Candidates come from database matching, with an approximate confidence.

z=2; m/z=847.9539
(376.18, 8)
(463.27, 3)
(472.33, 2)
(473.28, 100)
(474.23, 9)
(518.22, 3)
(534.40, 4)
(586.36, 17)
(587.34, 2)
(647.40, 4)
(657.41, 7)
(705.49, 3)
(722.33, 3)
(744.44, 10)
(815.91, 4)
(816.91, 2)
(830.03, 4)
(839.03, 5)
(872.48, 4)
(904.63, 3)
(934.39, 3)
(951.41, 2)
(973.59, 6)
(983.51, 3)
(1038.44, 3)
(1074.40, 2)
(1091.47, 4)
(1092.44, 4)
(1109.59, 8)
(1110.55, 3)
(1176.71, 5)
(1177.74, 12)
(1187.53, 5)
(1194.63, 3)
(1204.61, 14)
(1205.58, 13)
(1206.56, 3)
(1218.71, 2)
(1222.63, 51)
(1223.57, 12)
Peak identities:
376.18: y1
473.28: y2
586.36: y3
657.41: y4
744.44: y5
872.48: y6
973.59: y7
1218.71: y9
722.33: b6
951.41: b8
1038.44: b9
1109.59: b10
1222.63: b11
934.39: b8-17
1091.47: b10-18
1204.61: b11-18
1194.63: a11
839.03: prec-18^2
474.23: y2 13C
587.34: y3 13C
1110.55: b10 13C
1205.58: b11-18 13C
1223.57: b11 13C
Plausible peptides:
1) YLEANMTQSALPK(tmt) | high, 99%
Mods: a TMT 6/10/11-plex tag on K13; Formula: C72[13C]4H124N17[15N]O23S; Calculated monoisotopic mass: 1693.8912 Da; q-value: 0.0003; Protein: Obg-like ATPase 1 (OLA1, Q9NTK5); Location: 282-294; Observed mass: 1693.893 Da

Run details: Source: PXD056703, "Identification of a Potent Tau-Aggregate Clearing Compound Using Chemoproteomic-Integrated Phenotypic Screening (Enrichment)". Sample species: Homo sapiens. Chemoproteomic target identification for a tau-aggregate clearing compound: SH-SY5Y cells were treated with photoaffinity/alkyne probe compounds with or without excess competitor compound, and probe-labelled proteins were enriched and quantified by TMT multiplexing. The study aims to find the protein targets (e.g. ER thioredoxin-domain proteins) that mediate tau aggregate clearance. Conditions of this sample: strain: SH-SY5Y; material: cell lysate; extract: streptavidin enrichment of probe-labelled proteins. The proteins were cleaved with trypsin. The instrument in this experiment was Orbitrap Fusion Lumos; ions were fragmented by CID. The fragment scans are low resolution (about ±0.5 m/z).